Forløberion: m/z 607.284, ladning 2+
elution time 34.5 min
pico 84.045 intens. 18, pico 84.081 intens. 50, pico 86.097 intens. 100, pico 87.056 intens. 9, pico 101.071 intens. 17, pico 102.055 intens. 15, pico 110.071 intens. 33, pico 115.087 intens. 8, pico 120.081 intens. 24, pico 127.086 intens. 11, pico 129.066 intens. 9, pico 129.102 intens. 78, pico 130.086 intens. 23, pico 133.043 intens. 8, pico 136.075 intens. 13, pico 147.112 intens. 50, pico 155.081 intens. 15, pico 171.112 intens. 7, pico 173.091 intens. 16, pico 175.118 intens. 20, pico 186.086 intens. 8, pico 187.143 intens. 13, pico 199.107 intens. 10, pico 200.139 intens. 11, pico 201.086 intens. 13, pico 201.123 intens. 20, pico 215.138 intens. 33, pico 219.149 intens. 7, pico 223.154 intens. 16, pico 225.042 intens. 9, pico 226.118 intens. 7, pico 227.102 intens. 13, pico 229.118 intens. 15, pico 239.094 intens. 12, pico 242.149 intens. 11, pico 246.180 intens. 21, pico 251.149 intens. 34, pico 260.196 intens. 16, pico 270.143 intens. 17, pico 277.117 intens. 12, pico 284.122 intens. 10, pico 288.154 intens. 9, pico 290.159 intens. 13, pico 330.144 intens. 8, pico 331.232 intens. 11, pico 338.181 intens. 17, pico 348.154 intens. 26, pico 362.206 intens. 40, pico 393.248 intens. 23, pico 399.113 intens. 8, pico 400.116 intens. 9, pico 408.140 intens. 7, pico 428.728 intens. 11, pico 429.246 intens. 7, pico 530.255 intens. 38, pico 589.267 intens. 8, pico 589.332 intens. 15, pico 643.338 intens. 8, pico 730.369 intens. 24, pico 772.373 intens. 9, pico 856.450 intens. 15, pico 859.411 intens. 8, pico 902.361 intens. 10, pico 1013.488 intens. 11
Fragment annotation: y1 +R at 175.118 | y4 +PEE at 530.255 | y5 +L at 643.338 | y6 +S at 730.369 | y7 +E at 859.411 | y9 +GP at 1013.488 | b2 +AE at 201.086 | a2 at 173.091 | EGP internal at 284.122 | imm(E-H2O) at 84.045 | imm(L/I) at 86.097 | imm(E) at 102.055
Interpretation: AEGPESLPEER (90%)
Mods: none
Theoretical neutral mass: 1212.5622 Da
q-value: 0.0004
Source protein: Nuclear autoantigenic sperm protein (NASP, A0A671UQ78)
Location: 346-356
Observed mass: 1212.553 Da
Stretches of unproven order: A1-E2, G3-P4, P8-E10

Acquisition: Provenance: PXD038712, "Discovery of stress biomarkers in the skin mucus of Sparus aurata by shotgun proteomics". The sample under study is from Sparus aurata. Experimental condition: material: skin mucus; treatment: hypoxia. Protease used: trypsin. These spectra were measured on Q Exactive.